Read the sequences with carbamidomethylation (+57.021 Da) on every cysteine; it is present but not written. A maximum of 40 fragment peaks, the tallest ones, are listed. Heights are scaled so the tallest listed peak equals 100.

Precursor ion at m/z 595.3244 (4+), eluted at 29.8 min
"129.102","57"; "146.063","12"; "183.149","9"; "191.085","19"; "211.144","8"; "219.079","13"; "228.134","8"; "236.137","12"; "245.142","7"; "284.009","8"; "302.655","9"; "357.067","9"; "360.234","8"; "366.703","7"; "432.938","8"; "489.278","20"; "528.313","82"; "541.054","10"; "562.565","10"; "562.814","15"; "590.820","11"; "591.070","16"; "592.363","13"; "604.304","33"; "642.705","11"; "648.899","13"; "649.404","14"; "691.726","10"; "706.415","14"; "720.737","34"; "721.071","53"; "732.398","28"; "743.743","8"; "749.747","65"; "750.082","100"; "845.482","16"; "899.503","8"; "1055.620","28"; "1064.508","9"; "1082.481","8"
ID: MSSFKEEKDIKPIIKDEKGR, confident, 99%
PTMs: none; Calculated monoisotopic mass: 2377.2675 Da; Precursor error: +0.4 ppm; Matched intensity: 85%; Protein match: Scaffold attachment factor B2 (SAFB2, Q14151); Protein positions: 381-400; Order taken from the database: E6-K8, P12-I13, K18-R20
Marked peaks: int. PI-CO (183.149); a_2 (191.085); int. PI (211.144); b_2 (219.079); y_4-H2O++ (236.137); y_4++ (245.142); y_5++ (302.655); y_3 (360.234); y_6++ (366.703); y_11+++ (432.938); y_4 (489.278); y_9++ (528.313); y_19++++ (562.565); y_19++++ isotope (562.814); p-H2O++++ (590.820); p-NH3++++ (591.070); y_10++ (592.363); y_5 (604.304); y_16+++ (642.705); y_11++ (648.899); y_11++ isotope (649.404); y_17+++ (691.726); y_12++ (706.415); y_18+++ (720.737); y_18+++ isotope (721.071); y_6 (732.398); y_19+++ (749.747); y_19+++ isotope (750.082); y_7 (845.482); y_15++ (899.503); y_9 (1055.620); b_9 (1082.481)

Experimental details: Sample: Homo sapiens. The peptides come from proteins digested with trypsin. Fragmentation technique: HCD.